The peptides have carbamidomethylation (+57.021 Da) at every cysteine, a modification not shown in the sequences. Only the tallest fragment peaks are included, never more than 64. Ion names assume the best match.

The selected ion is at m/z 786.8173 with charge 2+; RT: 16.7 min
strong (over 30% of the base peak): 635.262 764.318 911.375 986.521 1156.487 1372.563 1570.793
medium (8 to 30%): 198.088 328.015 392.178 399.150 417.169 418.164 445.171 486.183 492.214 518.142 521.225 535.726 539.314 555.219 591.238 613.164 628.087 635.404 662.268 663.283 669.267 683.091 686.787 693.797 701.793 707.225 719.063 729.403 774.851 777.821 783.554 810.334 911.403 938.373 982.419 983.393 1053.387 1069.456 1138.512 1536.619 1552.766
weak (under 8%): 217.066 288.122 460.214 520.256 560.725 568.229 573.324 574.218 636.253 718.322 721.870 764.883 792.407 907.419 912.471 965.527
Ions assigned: y6 (764.318); y5 (635.262); y7 (911.375); y12 (1372.563); y10 (1156.487); p-H2O++ (777.821); y12++ (686.787); y9 (1069.456); y3 (392.178); y8 (982.419); b4 (417.169); b4-H2O (399.150); b7 (662.268); b6 (591.238); b9 (938.373); b5-H2O (486.183); b3 (288.122)
ID: AESESSAFEDQCGR, near certain, 99%
Molecular formula: C61H93N19O28S; Calculated mass: 1571.6158 Da; Mass error: +2.7 ppm; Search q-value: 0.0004; Cleavage: one end was not made by the enzyme

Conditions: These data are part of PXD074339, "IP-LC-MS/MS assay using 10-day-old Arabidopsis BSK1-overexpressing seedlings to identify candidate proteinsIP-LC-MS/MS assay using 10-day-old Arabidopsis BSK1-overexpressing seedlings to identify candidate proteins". The material is from Arabidopsis thaliana. Conditions of this sample: material: seedlings; time: 10 days; extract: anti-GFP immunoprecipitation. The digesting enzyme was trypsin. For these measurements the instrument was timsTOF Pro and fragmentation was done by CID.